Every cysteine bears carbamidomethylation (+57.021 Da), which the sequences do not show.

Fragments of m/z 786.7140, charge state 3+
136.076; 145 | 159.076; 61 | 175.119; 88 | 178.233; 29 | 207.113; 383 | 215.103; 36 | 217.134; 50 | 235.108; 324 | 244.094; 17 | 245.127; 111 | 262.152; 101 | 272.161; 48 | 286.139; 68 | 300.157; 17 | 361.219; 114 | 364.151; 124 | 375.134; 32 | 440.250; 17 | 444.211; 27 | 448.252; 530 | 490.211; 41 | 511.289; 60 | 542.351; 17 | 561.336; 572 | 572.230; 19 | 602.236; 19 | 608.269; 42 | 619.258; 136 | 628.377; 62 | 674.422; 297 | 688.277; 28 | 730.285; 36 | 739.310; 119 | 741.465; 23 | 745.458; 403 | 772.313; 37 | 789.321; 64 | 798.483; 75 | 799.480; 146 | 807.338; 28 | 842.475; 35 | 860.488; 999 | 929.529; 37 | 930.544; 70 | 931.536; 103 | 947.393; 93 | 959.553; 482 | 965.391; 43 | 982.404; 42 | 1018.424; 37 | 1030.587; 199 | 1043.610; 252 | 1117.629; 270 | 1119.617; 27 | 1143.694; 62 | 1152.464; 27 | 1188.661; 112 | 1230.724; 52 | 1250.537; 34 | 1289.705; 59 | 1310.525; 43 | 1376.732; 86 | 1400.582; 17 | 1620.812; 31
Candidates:
1) AYEPFMNESTASAVDALLSVSR (0.99)
Chemical formula: C102H160N26O36S | Theoretical neutral mass: 2357.1209 Da | Error: -0.3 ppm | Matched intensity: 79% | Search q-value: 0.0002 | Protein's organism: Trichoplusia ni | Neutral mass: 2357.120 Da | Residues the ladder does not order: A1-Y2, P4-F5, N7-E8
Interpreted peaks:
175.119 → y1+
262.152 → y2+
361.219 → y3+
448.252 → y4+
561.336 → y5+
674.422 → y6+
745.458 → y7+
860.488 → y8+
959.553 → y9+
1030.587 → y10+
1117.629 → y11+
1188.661 → y12+
1289.705 → y13+
1376.732 → y14+
235.108 → b2+
364.151 → b3+
608.269 → b5+
739.310 → b6+
982.404 → b8+
245.127 → y2-NH3+
842.475 → y8-H2O+
1152.464 → b10-H2O+
1310.525 → b12-H2O+
207.113 → a2+
159.076 → AS internal
215.103 → VD internal
244.094 → NE internal
286.139 → AVD internal
300.157 → DAL internal
375.134 → MNE internal
490.211 → PFMN internal
619.258 → PFMNE internal
136.076 → immonium Y

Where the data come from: Species in the dataset: Spodoptera frugiperda and Trichoplusia ni. Recorded for this sample: strain: High Five; material: cells; extract: tryptic peptides, high pH reversed-phase prefractionated; method: MaxQuant Andromeda peak list, HCD FTMS. The proteins were cleaved with trypsin. Note that fragments of known charge are reported as if singly charged.